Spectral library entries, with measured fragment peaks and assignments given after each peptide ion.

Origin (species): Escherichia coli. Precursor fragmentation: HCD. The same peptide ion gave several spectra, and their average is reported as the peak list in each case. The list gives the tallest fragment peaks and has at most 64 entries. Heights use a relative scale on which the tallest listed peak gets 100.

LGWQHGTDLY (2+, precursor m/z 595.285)
84.045   6 immonium Q-NH3, 84.081   3, 86.097   100 immonium L/I, 101.071   5 immonium Q, 110.072   15 immonium H, 119.049   3, 120.081   10, 123.044   4,
124.457   3, 124.464   4, 124.476   9, 124.486   12, 124.491   3, 124.495   11, 124.507   10, 124.514   12,
124.521   5, 124.521   8, 124.529   10, 124.534   8, 124.538   7, 124.546   10, 124.556   12, 124.564   13,
124.573   4, 124.593   3, 129.102   5, 136.076   45 immonium Y, 143.118   6 a2, 147.113   3, 157.134   3, 159.092   18 immonium W,
165.055   31, 171.113   8 b2, 175.119   7, 181.097   3, 182.081   44 y1, 183.149   4, 185.128   3, 201.123   9 int DL-CO,
211.144   3, 229.118   3 int DL, 232.140   5, 246.127   5, 284.087   4, 295.165   5 y2, 301.770   5, 301.789   12,
339.202   6, 355.124   4, 379.208   3, 411.162   10 int HGTD, 522.195   4, 524.246   3, 591.358   3, 622.310   5 b5,
705.321   3 y6, 719.418   7, 725.299   4, 737.392   7, 782.320   8, 877.395   3 b8-H2O, 895.404   29 b8, 1008.488   5 b9
Confidence in the match: firm

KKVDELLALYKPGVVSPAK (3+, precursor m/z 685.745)
147.113   25 y1, 154.187   3, 155.082   6 int PG, 169.098   5 int PA, 169.134   6, 172.108   3, 175.120   6, 183.150   3,
185.165   36, 197.129   5, 199.181   6 int LL-CO, 200.141   3 y2-H2O, 204.135   7, 213.160   19, 222.159   3, 223.107   6,
226.155   3 int KP, 227.176   13 int LL, 230.113   26, 240.170   5 b2-NH3, 245.077   7 int DE, 254.148   6 int PGV, 257.198   5 b2, 265.118   4,
282.180   4, 292.165   21 int YK, 300.192   3, 315.202   35 y3, 326.243   8, 358.160   6 int DEL, 361.155   5, 402.234   23 y4,
457.225   3 int VDEL, 483.305   3, 501.306   7 y5, 657.396   5 y7, 713.425   6 b6, 754.444   100 y8, 769.446   4 b14-NH3^2+, 782.477   6,
826.506   13 b7, 836.433   19, 882.539   20 y9, 897.539   21 b8, 907.469   17, 1010.626   21 b9, 1147.602   5, 1157.554   27,
1173.688   21 b10, 1175.713   4, 1229.727   8 y12
Confidence in the match: firm

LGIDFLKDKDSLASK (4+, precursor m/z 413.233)
120.081   24 immonium F, 129.102   34 y1-H2O, 130.086   9 y1-NH3, 136.076   13, 143.118   100 a2, 147.113   14 y1, 157.133   3 int LA-CO, 159.091   2,
171.113   21 b2, 173.128   2, 175.086   2, 175.119   7, 183.113   2, 183.149   2, 185.128   2 int LA, 185.165   5,
197.128   2, 201.123   7 y4-NH3^2+, 213.159   4, 216.134   5 y2-H2O, 226.118   3, 229.118   7 int ID, 233.165   5, 234.145   18 y2,
235.107   23 int DF-CO, 235.145   2 y2 isotope, 242.186   4 int LK, 263.102   16 int DF, 286.139   8 int GID, 300.155   3, 305.182   11 y3, 322.186   5,
328.186   4, 377.191   3, 386.250   5, 405.216   2, 418.267   3 y4, 433.207   2 int GIDF, 456.245   3 y12^3+, 487.266   3 y9-H2O^2+,
496.274   12 y9^2+, 505.297   9 y5, 512.946   4 y14^3+, 552.816   13 y10^2+, 602.308   3 y6-H2O, 602.830   2, 603.321   3, 617.343   2 y11-H2O^2+,
619.308   3, 620.322   8 y6, 626.350   16 y11^2+, 674.858   7 y12-H2O^2+, 675.356   8 y12-NH3^2+, 683.863   50 y12^2+, 748.417   6 y7, 758.402   3,
845.432   4 y8-H2O, 862.429   2, 863.445   15 y8, 871.484   2, 991.540   9 y9, 1104.624   2 y10, 1105.612   2 y10 isotope, 1133.580   3
Confidence in the match: firm

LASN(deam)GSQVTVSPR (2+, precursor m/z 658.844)
120.081   13, 129.066   8, 129.102   44, 130.087   13, 136.076   14, 143.118   9, 145.061   8 int GS, 147.113   21,
157.134   58 a2, 158.093   20 y1-NH3, 159.077   14 int AS, 171.113   8, 173.129   12, 175.119   100 y1, 183.113   8, 185.129   59 b2,
185.165   15, 187.145   10, 196.109   11, 197.129   18, 201.088   9, 203.103   8, 213.160   18, 215.140   51,
216.098   18 int SQ, 228.135   10 int QV, 229.132   10, 246.182   7, 255.145   32 y2-NH3, 272.171   29, 273.135   7, 276.167   19,
300.165   14, 301.187   7, 317.194   31, 318.128   7, 326.172   13, 327.204   18, 329.111   7, 333.193   12,
342.179   14 y3-NH3, 359.204   46 y3, 401.215   26, 413.242   8, 414.237   9, 429.211   10, 432.257   8, 442.303   18,
447.237   17, 458.273   18 y4, 559.320   77 y5, 614.358   8, 640.376   13 y6-H2O, 641.367   38 y6-NH3, 642.345   14, 769.427   8 y7-NH3,
786.449   21 y7, 873.481   20 y8, 930.500   29 y9, 1040.553   7, 1045.530   27, 1114.556   11 y11-H2O, 1132.557   38 y11, 1203.597   10 y12
Confidence in the match: firm

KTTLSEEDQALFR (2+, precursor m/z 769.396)
110.072   45, 129.102   70, 130.087   15, 131.118   13, 147.113   21, 155.118   31, 173.127   11, 175.120   22 y1,
203.121   84, 217.117   13, 223.156   14, 228.133   13, 231.116   100, 242.150   38, 243.133   22, 251.149   12,
252.109   27, 313.187   14 b3-H2O, 314.171   46 b3-NH3, 341.179   10, 344.201   16, 373.190   13, 454.224   13, 480.218   13,
491.259   26, 543.293   11, 588.352   14, 588.786   14, 589.278   35, 598.286   11, 634.367   20 y5, 636.805   11,
654.333   36, 663.307   15, 717.391   41, 719.845   12, 760.388   25 p-H2O^2+, 760.885   26 p-NH3^2+, 832.418   34, 846.427   11,
847.429   20, 867.366   11, 878.440   15 y7, 946.505   18, 983.506   15, 995.479   71, 1007.476   15 y8, 1048.487   13,
1059.562   12, 1066.515   99, 1094.515   47 y9, 1176.544   11, 1177.556   21, 1188.620   16, 1189.568   11 y10-H2O, 1194.576   40,
1207.578   16 y10, 1287.693   22, 1288.653   21, 1307.660   33, 1308.650   44 y11, 1401.734   14, 1409.691   25 y12, 1410.668   13
Confidence in the match: firm

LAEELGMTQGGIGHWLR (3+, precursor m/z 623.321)
129.103   59, 136.077   26, 141.103   14, 143.119   14, 147.114   13, 157.135   90 a2, 159.093   26 immonium W, 169.098   26,
169.135   11, 173.093   15 int AE-CO, 175.120   43 y1, 183.150   13, 185.130   92 b2, 185.166   24, 189.070   12 int GM, 197.130   12,
200.141   15, 201.088   30 int AE, 201.124   11, 211.145   13, 213.161   12, 215.140   27, 226.120   13, 229.156   16,
230.115   21 int TQ, 231.097   13 int EE-CO, 241.083   15 int EE-H2O, 244.132   17, 259.094   31 int EE, 268.167   13, 288.205   18 y2, 314.173   22 b3,
330.131   24 int AEE, 354.168   14, 411.189   15, 443.216   20 b4, 448.251   13 y8^2+, 474.286   28 y3, 503.276   12, 503.770   20 y9-NH3^2+,
512.283   11 y9^2+, 516.769   64, 523.291   14, 536.281   12, 539.247   18, 562.804   35 y10^2+, 611.346   19 y4, 628.326   15 y11^2+,
656.836   43 y12^2+, 668.367   59 y5, 705.398   35, 713.378   25 y13^2+, 769.401   14, 781.455   14 y6, 838.472   28 y7, 864.438   18,
878.452   11, 895.494   100 y8, 968.532   17, 1006.530   13 y9-NH3, 1023.554   41 y9, 1033.529   15, 1124.603   44 y10, 1312.665   24 y12
Confidence in the match: firm